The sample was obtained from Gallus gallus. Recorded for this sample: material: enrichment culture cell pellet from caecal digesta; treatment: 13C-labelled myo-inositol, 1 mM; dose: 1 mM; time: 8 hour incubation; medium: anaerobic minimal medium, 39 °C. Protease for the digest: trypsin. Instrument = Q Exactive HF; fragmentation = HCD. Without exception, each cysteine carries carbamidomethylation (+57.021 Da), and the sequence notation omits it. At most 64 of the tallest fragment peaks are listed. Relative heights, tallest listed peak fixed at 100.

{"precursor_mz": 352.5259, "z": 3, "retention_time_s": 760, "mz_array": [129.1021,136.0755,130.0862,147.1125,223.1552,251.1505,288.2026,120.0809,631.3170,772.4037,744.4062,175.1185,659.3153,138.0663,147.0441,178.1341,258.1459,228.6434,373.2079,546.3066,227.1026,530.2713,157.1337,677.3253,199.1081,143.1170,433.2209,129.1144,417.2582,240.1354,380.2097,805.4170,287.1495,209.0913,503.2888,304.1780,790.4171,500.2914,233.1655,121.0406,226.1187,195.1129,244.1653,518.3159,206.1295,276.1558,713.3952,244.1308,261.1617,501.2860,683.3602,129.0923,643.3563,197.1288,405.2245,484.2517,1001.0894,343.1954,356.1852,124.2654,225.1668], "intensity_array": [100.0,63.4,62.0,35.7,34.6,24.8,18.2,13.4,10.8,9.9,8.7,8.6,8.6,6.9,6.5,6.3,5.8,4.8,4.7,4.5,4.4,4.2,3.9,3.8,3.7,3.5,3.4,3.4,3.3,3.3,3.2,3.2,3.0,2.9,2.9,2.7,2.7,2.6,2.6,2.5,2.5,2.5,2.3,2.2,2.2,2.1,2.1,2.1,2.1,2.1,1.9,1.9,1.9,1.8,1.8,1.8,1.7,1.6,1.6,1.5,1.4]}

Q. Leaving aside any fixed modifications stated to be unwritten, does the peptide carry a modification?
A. None to report.

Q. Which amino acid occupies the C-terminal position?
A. It is lysine (K).

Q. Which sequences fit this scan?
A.
  HLFREPEK: probable, 95%

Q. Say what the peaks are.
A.
120.0809  imm(F)
129.1021  y1-H2O
129.1144  imm(R)
130.0862  y1-NH3
147.1125  y1
223.1552  a2
251.1505  b2
258.1459  y2-H2O
276.1558  y2
356.1852  y3-NH3
373.2079  y3
380.2097  b3-H2O
417.2582  int. LFR
433.2209  int. FRE
530.2713  int. FREP
546.3066  int. LFRE
683.3602  b5
805.4170  y6

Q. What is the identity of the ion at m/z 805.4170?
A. That peak, m/z 805.4170, is y6: the last 6 residues (FREPEK), charge 1+.

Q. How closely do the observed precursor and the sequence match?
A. The calculated value is m/z 352.5259, and the resulting error is -0.1 ppm.

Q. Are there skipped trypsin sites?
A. Number missed: 1, directly after R4.

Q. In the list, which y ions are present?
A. y1, y2, y3 and y6.